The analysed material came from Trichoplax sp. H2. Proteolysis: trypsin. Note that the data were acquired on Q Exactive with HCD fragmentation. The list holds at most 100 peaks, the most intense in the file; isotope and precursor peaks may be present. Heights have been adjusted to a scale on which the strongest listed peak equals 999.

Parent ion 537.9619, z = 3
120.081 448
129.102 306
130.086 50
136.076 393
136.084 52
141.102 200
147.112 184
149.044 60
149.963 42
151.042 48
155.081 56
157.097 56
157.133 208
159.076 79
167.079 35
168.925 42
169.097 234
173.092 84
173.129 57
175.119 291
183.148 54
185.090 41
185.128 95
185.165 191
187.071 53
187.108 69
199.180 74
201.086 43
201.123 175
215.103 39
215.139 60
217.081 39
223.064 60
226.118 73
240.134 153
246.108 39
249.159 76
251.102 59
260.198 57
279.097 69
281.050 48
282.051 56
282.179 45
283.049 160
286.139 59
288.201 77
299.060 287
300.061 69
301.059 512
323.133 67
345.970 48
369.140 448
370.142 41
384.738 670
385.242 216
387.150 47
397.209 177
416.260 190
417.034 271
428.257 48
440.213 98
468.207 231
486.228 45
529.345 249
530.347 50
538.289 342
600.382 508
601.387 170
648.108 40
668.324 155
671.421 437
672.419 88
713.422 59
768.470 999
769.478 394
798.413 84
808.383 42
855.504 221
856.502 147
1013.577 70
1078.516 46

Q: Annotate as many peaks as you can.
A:
141.10  PA-CO internal
157.10  SP-CO internal
157.13  AL-CO internal
159.08  SA internal
169.10  PA internal
173.09  a(2)
173.13  IS-CO internal
175.12  y(1)
185.09  SP internal
185.13  AL internal
187.07  AD internal
187.11  DV-CO internal
201.09  b(2)
201.12  IS internal
215.10  DV internal
240.13  PAA internal
246.11  SAS internal
286.14  ADV internal
288.20  y(2)
369.14  b(4)-H2O
370.14  b(4)-H2O iso1
384.74  y(7)²⁺
385.24  y(7)²⁺ iso1
387.15  b(4)
416.26  y(3)
428.26  y(8)²⁺
468.21  b(5)-H2O
529.35  y(4)
530.35  y(4) iso1
600.38  y(5)
601.39  y(5) iso1
668.32  b(7)-H2O
671.42  y(6)
672.42  y(6) iso1
768.47  y(7)
769.48  y(7) iso1
855.50  y(8)
856.50  y(8) iso1
1013.58  y(10)

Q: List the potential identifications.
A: EAADVISASPAALQLR (confidence 0.99)

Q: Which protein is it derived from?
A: Band 7 domain-containing protein (TRIADDRAFT_63487, B3RKW0, Trichoplax adhaerens), residues 240 to 255.

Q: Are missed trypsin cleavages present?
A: It has none.